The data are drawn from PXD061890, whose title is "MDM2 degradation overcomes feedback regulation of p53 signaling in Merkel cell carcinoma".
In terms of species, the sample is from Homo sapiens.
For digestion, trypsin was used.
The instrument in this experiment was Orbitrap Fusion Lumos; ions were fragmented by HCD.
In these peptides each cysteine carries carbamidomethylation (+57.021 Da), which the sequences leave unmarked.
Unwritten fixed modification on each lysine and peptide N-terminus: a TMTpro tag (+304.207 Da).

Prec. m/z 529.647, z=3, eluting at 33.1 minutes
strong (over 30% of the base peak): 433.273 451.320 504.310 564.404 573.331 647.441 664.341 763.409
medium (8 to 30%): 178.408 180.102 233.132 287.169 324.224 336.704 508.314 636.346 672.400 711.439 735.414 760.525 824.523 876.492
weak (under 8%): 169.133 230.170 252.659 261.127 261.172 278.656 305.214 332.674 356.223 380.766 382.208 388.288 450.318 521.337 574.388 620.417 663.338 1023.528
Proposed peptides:
1. QACVLM[Oxidation]IK	0.99
Modified residues: oxidation on M6; Share of listed intensity explained: 78%; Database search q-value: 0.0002; Source protein: Myosin-9 (MYH9, P35579); Protein positions: 738-745; Order taken from the database: none
Peak annotations: internal LM[Oxidation]-CO at 233.132 | internal LM[Oxidation] at 261.127 | cleaved tag at 305.214 | y3-CH4SO 2+ at 324.224 | y3 2+ at 356.223 | b1 at 433.273 | y1 at 451.320 | b2 at 504.310 | parent-CH4SO 3+ at 508.314 | y2 at 564.404 | a3 at 636.346 | y3-CH4SO at 647.441 | b3 at 664.341 | y3 at 711.439 | a4 at 735.414 | y4-CH4SO at 760.525 | b4 at 763.409 | y4 at 824.523 | b5 at 876.492 | b6 at 1023.528